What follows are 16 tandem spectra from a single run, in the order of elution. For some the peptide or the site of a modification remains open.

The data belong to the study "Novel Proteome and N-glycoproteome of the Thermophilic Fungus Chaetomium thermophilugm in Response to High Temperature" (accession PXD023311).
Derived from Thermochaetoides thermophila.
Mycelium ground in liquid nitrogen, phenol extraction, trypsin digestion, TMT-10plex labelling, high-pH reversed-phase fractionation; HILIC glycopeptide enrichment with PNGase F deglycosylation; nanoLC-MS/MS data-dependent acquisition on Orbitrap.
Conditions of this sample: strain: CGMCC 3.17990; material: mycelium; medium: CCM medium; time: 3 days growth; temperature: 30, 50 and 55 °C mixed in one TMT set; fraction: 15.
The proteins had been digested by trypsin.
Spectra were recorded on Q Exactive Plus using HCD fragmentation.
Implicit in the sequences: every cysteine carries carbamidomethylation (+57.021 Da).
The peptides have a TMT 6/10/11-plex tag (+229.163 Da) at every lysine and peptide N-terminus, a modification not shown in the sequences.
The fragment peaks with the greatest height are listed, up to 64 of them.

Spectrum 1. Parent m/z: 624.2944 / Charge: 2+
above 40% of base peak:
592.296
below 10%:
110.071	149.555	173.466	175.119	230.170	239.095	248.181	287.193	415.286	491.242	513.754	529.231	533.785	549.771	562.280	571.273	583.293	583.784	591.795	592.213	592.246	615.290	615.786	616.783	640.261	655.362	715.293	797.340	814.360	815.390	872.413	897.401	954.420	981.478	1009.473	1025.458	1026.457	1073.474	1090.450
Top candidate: GM[Oxidation]VGECGHR
Chance of being right: 90%
Assignments:
| m/z | ion |
|---|---|
| 175.119 | y_1 |
| 529.231 | y_4 |
| 715.293 | y_6 |
| 814.360 | y_7 |
| 287.193 | b_1 |
| 1073.474 | b_8 |
| 640.261 | y_5-H2O |
| 797.340 | y_7-NH3 |
| 897.401 | y_8-CH4SO |
| 655.362 | b_5-CH4SO |
| 815.390 | b_6-CH4SO |
| 872.413 | b_7-CH4SO |
| 1009.473 | b_8-CH4SO |
| 592.296 | parent-CH4SO²⁺ |
| 615.290 | parent-H2O²⁺ |
| 615.786 | parent-NH3²⁺ |
| 110.071 | H immonium |
| 230.170 | cleaved tag |

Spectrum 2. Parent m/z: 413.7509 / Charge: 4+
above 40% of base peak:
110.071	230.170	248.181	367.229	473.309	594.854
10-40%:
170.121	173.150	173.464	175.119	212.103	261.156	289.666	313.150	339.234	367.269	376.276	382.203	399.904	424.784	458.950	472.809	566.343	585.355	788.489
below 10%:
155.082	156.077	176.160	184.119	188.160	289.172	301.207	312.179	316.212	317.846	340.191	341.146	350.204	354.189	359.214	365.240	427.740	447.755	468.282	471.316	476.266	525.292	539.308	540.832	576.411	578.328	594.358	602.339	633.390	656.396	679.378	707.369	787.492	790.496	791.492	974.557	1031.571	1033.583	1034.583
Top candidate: HPGGEPDKK
Chance of being right: 90%
Assignments:
| m/z | ion |
|---|---|
| 376.276 | y_1 |
| 367.269 | y_2²⁺ |
| 424.784 | y_3²⁺ |
| 473.309 | y_4²⁺ |
| 566.343 | y_6²⁺ |
| 594.854 | y_7²⁺ |
| 367.229 | b_1 |
| 184.119 | b_1²⁺ |
| 261.156 | b_3²⁺ |
| 578.328 | b_4 |
| 289.666 | b_4²⁺ |
| 707.369 | b_5 |
| 354.189 | b_5²⁺ |
| 339.234 | a_1 |
| 679.378 | a_5 |
| 155.082 | int PG |
| 212.103 | int PGG |
| 341.146 | int PGGE |
| 110.071 | H immonium |
| 230.170 | cleaved tag |

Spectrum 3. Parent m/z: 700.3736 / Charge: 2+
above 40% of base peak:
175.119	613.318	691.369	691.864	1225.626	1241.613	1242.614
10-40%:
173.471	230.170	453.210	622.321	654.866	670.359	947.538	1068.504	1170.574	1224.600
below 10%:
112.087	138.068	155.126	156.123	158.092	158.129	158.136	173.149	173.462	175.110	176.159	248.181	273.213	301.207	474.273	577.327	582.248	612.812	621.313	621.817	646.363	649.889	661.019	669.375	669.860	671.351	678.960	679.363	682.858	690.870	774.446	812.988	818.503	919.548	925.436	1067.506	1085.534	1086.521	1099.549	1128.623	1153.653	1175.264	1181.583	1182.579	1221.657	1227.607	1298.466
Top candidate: ACKEYDR
Chance of being right: 80%
Assignments:
| m/z | ion |
|---|---|
| 175.119 | y_1 |
| 453.210 | y_3 |
| 582.248 | y_4 |
| 1099.549 | y_6 |
| 301.207 | b_1 |
| 818.503 | b_3 |
| 947.538 | b_4 |
| 474.273 | b_4²⁺ |
| 1225.626 | b_6 |
| 613.318 | b_6²⁺ |
| 158.092 | y_1-NH3 |
| 273.213 | a_1 |
| 919.548 | a_4 |
| 691.369 | parent-H2O²⁺ |
| 691.864 | parent-NH3²⁺ |
| 112.087 | R-NH3 immonium |
| 230.170 | cleaved tag |

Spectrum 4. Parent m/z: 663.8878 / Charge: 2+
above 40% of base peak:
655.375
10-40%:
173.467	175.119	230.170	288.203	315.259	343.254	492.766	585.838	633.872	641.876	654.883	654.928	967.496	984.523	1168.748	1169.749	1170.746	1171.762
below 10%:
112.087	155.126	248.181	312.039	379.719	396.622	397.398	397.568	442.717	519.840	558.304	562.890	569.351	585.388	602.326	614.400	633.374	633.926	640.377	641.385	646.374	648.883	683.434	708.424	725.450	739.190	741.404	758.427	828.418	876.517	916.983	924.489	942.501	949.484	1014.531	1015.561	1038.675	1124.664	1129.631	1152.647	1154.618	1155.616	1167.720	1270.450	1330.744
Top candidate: IPERPATASR
Chance of being right: 90%
Assignments:
| m/z | ion |
|---|---|
| 175.119 | y_1 |
| 602.326 | y_6 |
| 758.427 | y_7 |
| 379.719 | y_7²⁺ |
| 984.523 | y_9 |
| 492.766 | y_9²⁺ |
| 343.254 | b_1 |
| 569.351 | b_3 |
| 725.450 | b_4 |
| 741.404 | y_7-NH3 |
| 967.496 | y_9-NH3 |
| 708.424 | b_4-NH3 |
| 876.517 | b_6-NH3 |
| 315.259 | a_1 |
| 654.883 | parent-H2O²⁺ |
| 655.375 | parent-NH3²⁺ |
| 112.087 | R-NH3 immonium |
| 230.170 | cleaved tag |

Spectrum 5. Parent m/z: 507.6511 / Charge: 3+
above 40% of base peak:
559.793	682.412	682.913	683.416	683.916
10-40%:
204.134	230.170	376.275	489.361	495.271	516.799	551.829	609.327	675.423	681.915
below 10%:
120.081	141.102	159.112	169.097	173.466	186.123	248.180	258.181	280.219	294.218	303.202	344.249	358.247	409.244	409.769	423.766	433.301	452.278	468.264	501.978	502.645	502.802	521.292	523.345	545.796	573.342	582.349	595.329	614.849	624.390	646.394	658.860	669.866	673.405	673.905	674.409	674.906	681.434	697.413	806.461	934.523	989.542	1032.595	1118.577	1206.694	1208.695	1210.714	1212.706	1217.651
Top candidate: KQMGELK
Chance of being right: 90%
Assignments:
| m/z | ion |
|---|---|
| 376.275 | y_1 |
| 489.361 | y_2 |
| 675.423 | y_4 |
| 806.461 | y_5 |
| 934.523 | y_6 |
| 294.218 | b_1²⁺ |
| 358.247 | b_2²⁺ |
| 423.766 | b_3²⁺ |
| 452.278 | b_4²⁺ |
| 1032.595 | b_5 |
| 516.799 | b_5²⁺ |
| 573.342 | b_6²⁺ |
| 501.978 | parent-NH3³⁺ |
| 230.170 | cleaved tag |

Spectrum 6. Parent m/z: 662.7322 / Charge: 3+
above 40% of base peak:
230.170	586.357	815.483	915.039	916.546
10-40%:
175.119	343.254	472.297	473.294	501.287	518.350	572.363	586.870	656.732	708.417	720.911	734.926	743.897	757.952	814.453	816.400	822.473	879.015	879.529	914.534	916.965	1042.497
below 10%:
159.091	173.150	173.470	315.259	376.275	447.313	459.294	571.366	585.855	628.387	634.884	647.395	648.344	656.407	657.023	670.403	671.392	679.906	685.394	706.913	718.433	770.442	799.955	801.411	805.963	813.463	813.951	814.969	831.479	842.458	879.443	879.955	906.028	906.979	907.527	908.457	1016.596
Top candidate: LEVGGEKPAEAAK
Chance of being right: 99%
Assignments:
| m/z | ion |
|---|---|
| 376.275 | y_1 |
| 447.313 | y_2 |
| 518.350 | y_3 |
| 647.395 | y_4 |
| 718.433 | y_5 |
| 815.483 | y_6 |
| 586.870 | y_7²⁺ |
| 679.906 | y_9²⁺ |
| 708.417 | y_10²⁺ |
| 757.952 | y_11²⁺ |
| 822.473 | y_12²⁺ |
| 343.254 | b_1 |
| 472.297 | b_2 |
| 571.366 | b_3 |
| 628.387 | b_4 |
| 814.453 | b_6 |
| 586.357 | b_7²⁺ |
| 634.884 | b_8²⁺ |
| 670.403 | b_9²⁺ |
| 734.926 | b_10²⁺ |
| 770.442 | b_11²⁺ |
| 805.963 | b_12²⁺ |
| 671.392 | y_9-NH3²⁺ |
| 813.463 | y_12-H2O²⁺ |
| 315.259 | a_1 |
| 656.732 | parent-H2O³⁺ |
| 230.170 | cleaved tag |

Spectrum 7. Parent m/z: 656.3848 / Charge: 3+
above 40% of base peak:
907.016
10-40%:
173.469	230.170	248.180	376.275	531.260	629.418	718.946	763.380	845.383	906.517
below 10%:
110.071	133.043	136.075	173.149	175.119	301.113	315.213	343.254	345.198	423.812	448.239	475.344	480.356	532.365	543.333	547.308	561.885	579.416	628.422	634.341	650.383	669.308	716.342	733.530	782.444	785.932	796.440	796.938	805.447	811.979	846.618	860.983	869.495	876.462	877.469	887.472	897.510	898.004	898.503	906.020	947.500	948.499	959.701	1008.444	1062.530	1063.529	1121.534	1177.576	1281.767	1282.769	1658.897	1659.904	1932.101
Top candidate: DADGQEYLLKK
Chance of being right: 99%
Assignments:
| m/z | ion |
|---|---|
| 376.275 | y_1 |
| 733.530 | y_2 |
| 846.618 | y_3 |
| 423.812 | y_3²⁺ |
| 959.701 | y_4 |
| 480.356 | y_4²⁺ |
| 561.885 | y_5²⁺ |
| 718.946 | y_8²⁺ |
| 811.979 | y_10²⁺ |
| 345.198 | b_1 |
| 531.260 | b_3 |
| 716.342 | b_5 |
| 845.383 | b_6 |
| 1008.444 | b_7 |
| 1121.534 | b_8 |
| 796.440 | b_10²⁺ |
| 650.383 | parent-H2O³⁺ |
| 301.113 | int DGQ |
| 136.075 | Y immonium |
| 230.170 | cleaved tag |
| 796.938 | b_10²⁺ M+1 |

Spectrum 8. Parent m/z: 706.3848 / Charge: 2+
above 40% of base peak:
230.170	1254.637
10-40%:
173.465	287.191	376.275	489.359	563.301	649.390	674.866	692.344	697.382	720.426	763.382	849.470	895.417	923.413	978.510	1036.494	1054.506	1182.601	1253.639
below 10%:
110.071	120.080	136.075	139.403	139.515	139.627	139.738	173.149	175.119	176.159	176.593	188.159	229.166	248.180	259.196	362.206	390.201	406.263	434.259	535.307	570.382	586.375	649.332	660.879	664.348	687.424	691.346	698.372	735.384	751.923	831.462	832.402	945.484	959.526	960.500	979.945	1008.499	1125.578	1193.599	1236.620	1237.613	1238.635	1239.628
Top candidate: GFEEACLK
Chance of being right: 99%
Assignments:
| m/z | ion |
|---|---|
| 376.275 | y_1 |
| 489.359 | y_2 |
| 649.390 | y_3 |
| 720.426 | y_4 |
| 849.470 | y_5 |
| 978.510 | y_6 |
| 1125.578 | y_7 |
| 287.191 | b_1 |
| 434.259 | b_2 |
| 563.301 | b_3 |
| 692.344 | b_4 |
| 763.382 | b_5 |
| 923.413 | b_6 |
| 1036.494 | b_7 |
| 831.462 | y_5-H2O |
| 960.500 | y_6-H2O |
| 259.196 | a_1 |
| 406.263 | a_2 |
| 535.307 | a_3 |
| 664.348 | a_4 |
| 735.384 | a_5 |
| 895.417 | a_6 |
| 1008.499 | a_7 |
| 697.382 | parent-H2O²⁺ |
| 120.080 | F immonium |
| 230.170 | cleaved tag |

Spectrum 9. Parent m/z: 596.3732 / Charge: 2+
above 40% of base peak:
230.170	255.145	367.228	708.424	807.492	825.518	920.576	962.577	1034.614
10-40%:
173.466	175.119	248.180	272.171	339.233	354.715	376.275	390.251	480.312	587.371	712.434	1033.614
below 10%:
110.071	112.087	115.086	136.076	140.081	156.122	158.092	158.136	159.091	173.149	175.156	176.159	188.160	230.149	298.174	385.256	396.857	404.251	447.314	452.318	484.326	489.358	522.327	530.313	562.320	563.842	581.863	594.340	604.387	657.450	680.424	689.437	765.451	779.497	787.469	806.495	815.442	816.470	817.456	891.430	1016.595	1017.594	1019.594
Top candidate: HIDLVIPR
Chance of being right: 99%
Assignments:
| m/z | ion |
|---|---|
| 175.119 | y_1 |
| 272.171 | y_2 |
| 385.256 | y_3 |
| 484.326 | y_4 |
| 712.434 | y_6 |
| 825.518 | y_7 |
| 367.228 | b_1 |
| 480.312 | b_2 |
| 708.424 | b_4 |
| 354.715 | b_4²⁺ |
| 807.492 | b_5 |
| 404.251 | b_5²⁺ |
| 920.576 | b_6 |
| 158.092 | y_1-NH3 |
| 255.145 | y_2-NH3 |
| 339.233 | a_1 |
| 452.318 | a_2 |
| 680.424 | a_4 |
| 779.497 | a_5 |
| 587.371 | parent-H2O²⁺ |
| 110.071 | H immonium |
| 112.087 | R-NH3 immonium |
| 230.170 | cleaved tag |

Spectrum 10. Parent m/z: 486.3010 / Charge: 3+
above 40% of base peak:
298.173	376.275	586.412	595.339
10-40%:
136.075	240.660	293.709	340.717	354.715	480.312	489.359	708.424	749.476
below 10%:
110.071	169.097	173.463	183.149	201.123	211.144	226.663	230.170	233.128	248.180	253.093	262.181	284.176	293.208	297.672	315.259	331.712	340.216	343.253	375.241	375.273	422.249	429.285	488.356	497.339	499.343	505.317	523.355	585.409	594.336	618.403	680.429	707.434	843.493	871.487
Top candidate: IHDIYPLK
Chance of being right: 99%
Assignments:
| m/z | ion |
|---|---|
| 376.275 | y_1 |
| 489.359 | y_2 |
| 586.412 | y_3 |
| 293.709 | y_3²⁺ |
| 749.476 | y_4 |
| 375.241 | y_4²⁺ |
| 343.253 | b_1 |
| 480.312 | b_2 |
| 240.660 | b_2²⁺ |
| 595.339 | b_3 |
| 298.173 | b_3²⁺ |
| 708.424 | b_4 |
| 354.715 | b_4²⁺ |
| 871.487 | b_5 |
| 315.259 | a_1 |
| 680.429 | a_4 |
| 843.493 | a_5 |
| 183.149 | int PL-CO |
| 211.144 | int PL |
| 253.093 | int HD |
| 110.071 | H immonium |
| 136.075 | Y immonium |
| 230.170 | cleaved tag |

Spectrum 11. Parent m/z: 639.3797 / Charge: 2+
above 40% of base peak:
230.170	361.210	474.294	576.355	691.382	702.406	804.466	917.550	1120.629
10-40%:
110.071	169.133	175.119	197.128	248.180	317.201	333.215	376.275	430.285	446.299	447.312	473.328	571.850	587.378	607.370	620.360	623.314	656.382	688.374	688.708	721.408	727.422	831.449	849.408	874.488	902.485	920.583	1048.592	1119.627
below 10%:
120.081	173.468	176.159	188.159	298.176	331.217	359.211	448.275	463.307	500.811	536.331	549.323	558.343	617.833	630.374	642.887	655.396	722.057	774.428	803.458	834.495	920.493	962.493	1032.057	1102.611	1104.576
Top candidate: MIIDEAK
Chance of being right: 99%
Assignments:
| m/z | ion |
|---|---|
| 376.275 | y_1 |
| 447.312 | y_2 |
| 576.355 | y_3 |
| 691.382 | y_4 |
| 804.466 | y_5 |
| 917.550 | y_6 |
| 361.210 | b_1 |
| 474.294 | b_2 |
| 587.378 | b_3 |
| 702.406 | b_4 |
| 831.449 | b_5 |
| 902.485 | b_6 |
| 430.285 | y_2-NH3 |
| 558.343 | y_3-H2O |
| 333.215 | a_1 |
| 446.299 | a_2 |
| 803.458 | a_5 |
| 874.488 | a_6 |
| 630.374 | parent-H2O²⁺ |
| 230.170 | cleaved tag |

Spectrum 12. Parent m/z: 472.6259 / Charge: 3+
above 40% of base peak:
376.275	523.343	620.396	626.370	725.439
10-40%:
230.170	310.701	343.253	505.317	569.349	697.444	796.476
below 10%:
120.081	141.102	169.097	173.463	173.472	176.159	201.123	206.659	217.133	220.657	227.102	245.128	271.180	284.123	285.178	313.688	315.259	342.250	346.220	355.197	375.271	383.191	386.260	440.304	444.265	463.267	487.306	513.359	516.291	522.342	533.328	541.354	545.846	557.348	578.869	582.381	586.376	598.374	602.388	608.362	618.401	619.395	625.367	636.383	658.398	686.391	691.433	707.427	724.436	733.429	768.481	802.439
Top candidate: LPEGVAPFK
Chance of being right: 99%
Assignments:
| m/z | ion |
|---|---|
| 376.275 | y_1 |
| 523.343 | y_2 |
| 620.396 | y_3 |
| 310.701 | y_3²⁺ |
| 691.433 | y_4 |
| 346.220 | y_4²⁺ |
| 343.253 | b_1 |
| 440.304 | b_2 |
| 569.349 | b_3 |
| 626.370 | b_4 |
| 725.439 | b_5 |
| 796.476 | b_6 |
| 602.388 | y_3-H2O |
| 608.362 | b_4-H2O |
| 707.427 | b_5-H2O |
| 315.259 | a_1 |
| 541.354 | a_3 |
| 598.374 | a_4 |
| 697.444 | a_5 |
| 768.481 | a_6 |
| 141.102 | int AP-CO |
| 169.097 | int AP |
| 217.133 | int PF-CO |
| 227.102 | int PE |
| 245.128 | int PF |
| 284.123 | int PEG |
| 383.191 | int PEGV |
| 120.081 | F immonium |
| 230.170 | cleaved tag |

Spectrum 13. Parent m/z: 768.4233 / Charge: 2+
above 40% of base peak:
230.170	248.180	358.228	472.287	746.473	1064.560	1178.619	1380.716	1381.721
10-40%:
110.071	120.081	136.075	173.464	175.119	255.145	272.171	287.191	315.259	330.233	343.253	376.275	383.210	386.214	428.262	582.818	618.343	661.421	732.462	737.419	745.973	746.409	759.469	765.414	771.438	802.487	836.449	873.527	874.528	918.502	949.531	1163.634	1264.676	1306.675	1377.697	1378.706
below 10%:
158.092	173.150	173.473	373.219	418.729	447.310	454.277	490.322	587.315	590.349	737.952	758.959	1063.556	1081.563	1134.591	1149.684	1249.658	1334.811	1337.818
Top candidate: GAPYFAIDVTPR
Chance of being right: 99%
Assignments:
| m/z | ion |
|---|---|
| 175.119 | y_1 |
| 272.171 | y_2 |
| 373.219 | y_3 |
| 472.287 | y_4 |
| 587.315 | y_5 |
| 771.438 | y_7 |
| 918.502 | y_8 |
| 1081.563 | y_9 |
| 1178.619 | y_10 |
| 1249.658 | y_11 |
| 287.191 | b_1 |
| 358.228 | b_2 |
| 618.343 | b_4 |
| 765.414 | b_5 |
| 836.449 | b_6 |
| 949.531 | b_7 |
| 1064.560 | b_8 |
| 1163.634 | b_9 |
| 1264.676 | b_10 |
| 158.092 | y_1-NH3 |
| 255.145 | y_2-NH3 |
| 454.277 | y_4-H2O |
| 1063.556 | y_9-H2O |
| 330.233 | a_2 |
| 590.349 | a_4 |
| 737.419 | a_5 |
| 120.081 | F immonium |
| 136.075 | Y immonium |
| 230.170 | cleaved tag |

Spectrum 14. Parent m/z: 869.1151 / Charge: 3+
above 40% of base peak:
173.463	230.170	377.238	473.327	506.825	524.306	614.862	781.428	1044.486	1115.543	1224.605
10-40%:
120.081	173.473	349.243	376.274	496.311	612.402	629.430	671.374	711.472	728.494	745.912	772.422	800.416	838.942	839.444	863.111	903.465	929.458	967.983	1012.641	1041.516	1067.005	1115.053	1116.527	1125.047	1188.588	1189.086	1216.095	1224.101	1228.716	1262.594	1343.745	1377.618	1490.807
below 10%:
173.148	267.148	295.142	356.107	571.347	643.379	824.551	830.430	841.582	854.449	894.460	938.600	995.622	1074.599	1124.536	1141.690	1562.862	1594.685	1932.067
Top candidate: FFFEEDAFDSEGNLVRPK
Chance of being right: 99%
Assignments:
| m/z | ion |
|---|---|
| 376.274 | y_1 |
| 473.327 | y_2 |
| 629.430 | y_3 |
| 728.494 | y_4 |
| 841.582 | y_5 |
| 1012.641 | y_7 |
| 506.825 | y_7²⁺ |
| 1141.690 | y_8 |
| 571.347 | y_8²⁺ |
| 1228.716 | y_9 |
| 614.862 | y_9²⁺ |
| 1343.745 | y_10 |
| 1490.807 | y_11 |
| 745.912 | y_11²⁺ |
| 781.428 | y_12²⁺ |
| 838.942 | y_13²⁺ |
| 903.465 | y_14²⁺ |
| 967.983 | y_15²⁺ |
| 1041.516 | y_16²⁺ |
| 1115.053 | y_17²⁺ |
| 377.238 | b_1 |
| 524.306 | b_2 |
| 671.374 | b_3 |
| 800.416 | b_4 |
| 929.458 | b_5 |
| 1044.486 | b_6 |
| 1262.594 | b_8 |
| 1377.618 | b_9 |
| 1067.005 | b_16²⁺ |
| 612.402 | y_3-NH3 |
| 711.472 | y_4-NH3 |
| 824.551 | y_5-NH3 |
| 938.600 | y_6-NH3 |
| 995.622 | y_7-NH3 |
| 772.422 | y_12-H2O²⁺ |
| 830.430 | y_13-NH3²⁺ |
| 894.460 | y_14-H2O²⁺ |
| 349.243 | a_1 |
| 496.311 | a_2 |
| 643.379 | a_3 |
| 863.111 | parent-H2O³⁺ |
| 267.148 | int FF-CO |
| 295.142 | int FF |
| 120.081 | F immonium |
| 230.170 | cleaved tag |
| 839.444 | y_13²⁺ M+1 |

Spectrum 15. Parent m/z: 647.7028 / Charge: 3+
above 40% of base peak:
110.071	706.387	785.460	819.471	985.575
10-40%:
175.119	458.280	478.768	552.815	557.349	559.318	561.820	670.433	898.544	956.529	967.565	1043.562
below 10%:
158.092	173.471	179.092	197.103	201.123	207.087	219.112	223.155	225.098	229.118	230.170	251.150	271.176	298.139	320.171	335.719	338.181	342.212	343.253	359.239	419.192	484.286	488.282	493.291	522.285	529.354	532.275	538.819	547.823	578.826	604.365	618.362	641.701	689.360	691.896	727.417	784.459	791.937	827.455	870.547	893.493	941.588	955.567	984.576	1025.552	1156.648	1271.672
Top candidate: LDVLDISHIFAEAIR
Chance of being right: 99%
Assignments:
| m/z | ion |
|---|---|
| 175.119 | y_1 |
| 359.239 | y_3 |
| 488.282 | y_4 |
| 559.318 | y_5 |
| 706.387 | y_6 |
| 819.471 | y_7 |
| 956.529 | y_8 |
| 478.768 | y_8²⁺ |
| 1043.562 | y_9 |
| 522.285 | y_9²⁺ |
| 1156.648 | y_10 |
| 578.826 | y_10²⁺ |
| 1271.672 | y_11 |
| 343.253 | b_1 |
| 458.280 | b_2 |
| 557.349 | b_3 |
| 670.433 | b_4 |
| 785.460 | b_5 |
| 898.544 | b_6 |
| 985.575 | b_7 |
| 561.820 | b_8²⁺ |
| 618.362 | b_9²⁺ |
| 691.896 | b_10²⁺ |
| 727.417 | b_11²⁺ |
| 791.937 | b_12²⁺ |
| 827.455 | b_13²⁺ |
| 158.092 | y_1-NH3 |
| 271.176 | y_2-NH3 |
| 342.212 | y_3-NH3 |
| 689.360 | y_6-NH3 |
| 1025.552 | y_9-H2O |
| 967.565 | b_7-H2O |
| 552.815 | b_8-H2O²⁺ |
| 529.354 | a_3 |
| 870.547 | a_6 |
| 641.701 | parent-H2O³⁺ |
| 197.103 | int SH-CO |
| 201.123 | int IS |
| 207.087 | int SH-H2O |
| 219.112 | int FA |
| 223.155 | int HI-CO |
| 225.098 | int SH |
| 229.118 | int LD |
| 251.150 | int HI |
| 320.171 | int ISH-H2O |
| 338.181 | int ISH |
| 419.192 | int FAEA |
| 110.071 | H immonium |
| 230.170 | cleaved tag |

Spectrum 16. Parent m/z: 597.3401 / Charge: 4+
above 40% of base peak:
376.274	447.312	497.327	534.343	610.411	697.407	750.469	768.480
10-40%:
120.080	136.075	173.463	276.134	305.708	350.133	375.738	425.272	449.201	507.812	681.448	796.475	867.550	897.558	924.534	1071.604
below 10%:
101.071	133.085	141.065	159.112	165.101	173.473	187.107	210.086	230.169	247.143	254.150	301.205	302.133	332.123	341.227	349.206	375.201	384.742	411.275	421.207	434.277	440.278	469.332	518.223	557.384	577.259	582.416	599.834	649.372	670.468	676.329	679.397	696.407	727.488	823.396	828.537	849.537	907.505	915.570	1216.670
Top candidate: APVLASVFSDVFQVYSAK
Chance of being right: 99%
Assignments:
| m/z | ion |
|---|---|
| 376.274 | y_1 |
| 447.312 | y_2 |
| 534.343 | y_3 |
| 697.407 | y_4 |
| 349.206 | y_4²⁺ |
| 796.475 | y_5 |
| 924.534 | y_6 |
| 1071.604 | y_7 |
| 301.205 | b_1 |
| 497.327 | b_3 |
| 610.411 | b_4 |
| 681.448 | b_5 |
| 768.480 | b_6 |
| 867.550 | b_7 |
| 1216.670 | b_10 |
| 679.397 | y_4-H2O |
| 907.505 | y_6-NH3 |
| 750.469 | b_6-H2O |
| 849.537 | b_7-H2O |
| 469.332 | a_3 |
| 582.416 | a_4 |
| 159.112 | int SV-CO |
| 187.107 | int SV |
| 247.143 | int VF |
| 276.134 | int FQ |
| 302.133 | int SDV |
| 332.123 | int FSD-H2O |
| 350.133 | int FSD |
| 375.201 | int VFQ |
| 421.207 | int SVFS |
| 449.201 | int VFSD |
| 101.071 | Q immonium |
| 120.080 | F immonium |
| 136.075 | Y immonium |
| 230.169 | cleaved tag |